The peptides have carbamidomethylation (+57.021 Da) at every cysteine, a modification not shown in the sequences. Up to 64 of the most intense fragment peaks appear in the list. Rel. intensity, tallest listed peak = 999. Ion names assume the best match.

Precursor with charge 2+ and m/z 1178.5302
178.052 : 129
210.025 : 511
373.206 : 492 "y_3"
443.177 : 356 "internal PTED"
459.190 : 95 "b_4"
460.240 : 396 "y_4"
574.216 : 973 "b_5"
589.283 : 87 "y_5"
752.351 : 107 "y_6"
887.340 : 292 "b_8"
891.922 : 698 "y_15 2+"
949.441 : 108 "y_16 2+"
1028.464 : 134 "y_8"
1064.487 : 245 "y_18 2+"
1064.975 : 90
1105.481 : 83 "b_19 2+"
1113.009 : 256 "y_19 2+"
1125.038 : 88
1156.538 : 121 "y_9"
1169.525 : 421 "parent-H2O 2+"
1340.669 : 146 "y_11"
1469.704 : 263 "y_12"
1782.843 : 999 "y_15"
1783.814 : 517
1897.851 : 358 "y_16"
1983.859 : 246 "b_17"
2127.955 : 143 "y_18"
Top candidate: MPTEDPTDEALKEFYESPEK
Estimated probability: 0.99
Next best: none
Modified residues: none
Chemical formula: C103H154N22O39S
Calculated monoisotopic mass: 2355.0464 Da
Bonds covered: 13 of 19
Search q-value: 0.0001
Neutral mass: 2355.046 Da

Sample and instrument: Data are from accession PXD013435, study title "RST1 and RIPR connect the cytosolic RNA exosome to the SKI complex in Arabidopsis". The sample under study is from Arabidopsis thaliana. Conditions of this sample: strain: Col-0; material: flower buds. Digested with trypsin. For these measurements the instrument was Q Exactive.